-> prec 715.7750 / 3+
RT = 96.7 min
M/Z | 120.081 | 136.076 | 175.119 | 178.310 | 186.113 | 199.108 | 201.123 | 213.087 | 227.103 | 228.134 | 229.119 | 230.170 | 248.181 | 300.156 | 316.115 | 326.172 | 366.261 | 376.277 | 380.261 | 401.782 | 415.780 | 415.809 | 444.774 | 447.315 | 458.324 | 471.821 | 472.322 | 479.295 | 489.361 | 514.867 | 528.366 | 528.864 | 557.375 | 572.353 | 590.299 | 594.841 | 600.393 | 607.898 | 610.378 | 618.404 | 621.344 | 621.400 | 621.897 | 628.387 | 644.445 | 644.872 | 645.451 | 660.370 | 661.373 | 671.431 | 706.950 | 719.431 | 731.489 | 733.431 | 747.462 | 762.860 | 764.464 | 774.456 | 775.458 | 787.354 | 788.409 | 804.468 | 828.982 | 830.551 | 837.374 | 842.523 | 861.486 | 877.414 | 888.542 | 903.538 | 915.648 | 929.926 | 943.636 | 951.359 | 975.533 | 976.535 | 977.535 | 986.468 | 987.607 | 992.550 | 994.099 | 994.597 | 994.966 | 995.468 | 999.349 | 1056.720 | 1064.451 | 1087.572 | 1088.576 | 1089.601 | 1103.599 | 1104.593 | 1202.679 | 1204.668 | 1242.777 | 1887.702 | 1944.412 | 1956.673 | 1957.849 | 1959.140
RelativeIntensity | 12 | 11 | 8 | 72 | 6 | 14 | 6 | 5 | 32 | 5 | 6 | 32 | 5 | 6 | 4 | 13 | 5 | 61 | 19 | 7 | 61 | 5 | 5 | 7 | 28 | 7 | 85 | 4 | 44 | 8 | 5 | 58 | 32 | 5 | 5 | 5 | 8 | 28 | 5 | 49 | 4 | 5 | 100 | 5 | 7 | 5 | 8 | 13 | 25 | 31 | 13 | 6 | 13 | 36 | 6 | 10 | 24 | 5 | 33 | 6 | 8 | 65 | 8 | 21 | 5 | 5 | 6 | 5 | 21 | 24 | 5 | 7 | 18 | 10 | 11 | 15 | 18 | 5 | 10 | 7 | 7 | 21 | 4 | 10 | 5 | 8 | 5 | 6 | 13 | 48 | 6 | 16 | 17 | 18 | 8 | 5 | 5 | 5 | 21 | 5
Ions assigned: 201.123 [internal EV-CO], 229.119 [internal EV], 230.170 [whole tag], 300.156 [internal IGE], 316.115 [internal ADE], 376.277 [y1], 380.261 [b3++], 415.780 [b4++], 472.322 [b5++], 489.361 [y2], 528.864 [b6++], 557.375 [b7++], 600.393 [y3-H2O], 618.404 [y3], 621.897 [b8++], 671.431 [b9++], 706.950 [b10++], 733.431 [y4], 764.464 [b11++], 804.468 [y5], 828.982 [b12++], 830.551 [b4], 903.538 [y6], 915.648 [a5], 943.636 [b5], 1056.720 [b6], 1089.601 [y8], 1202.679 [y9], 1242.777 [b8]
Candidate: (tmt)-K(tmt)ATAIIGEVADELK(tmt), probability 0.99
Theoretical neutral mass: 2144.3025 Da | Precursor mass error: +0.3 ppm | Explained intensity: 55% | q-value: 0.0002 | Observed mass: 2144.303 Da

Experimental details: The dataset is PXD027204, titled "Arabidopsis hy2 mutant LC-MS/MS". The specimen is from Arabidopsis thaliana. Sample details: strain: Col-4; material: seedlings; genotype: wild type; medium: half-strength Murashige and Skoog, 1% sucrose, agar; fraction: 5. Proteolysis: trypsin. How were the spectra acquired? On Orbitrap Fusion Lumos, using HCD.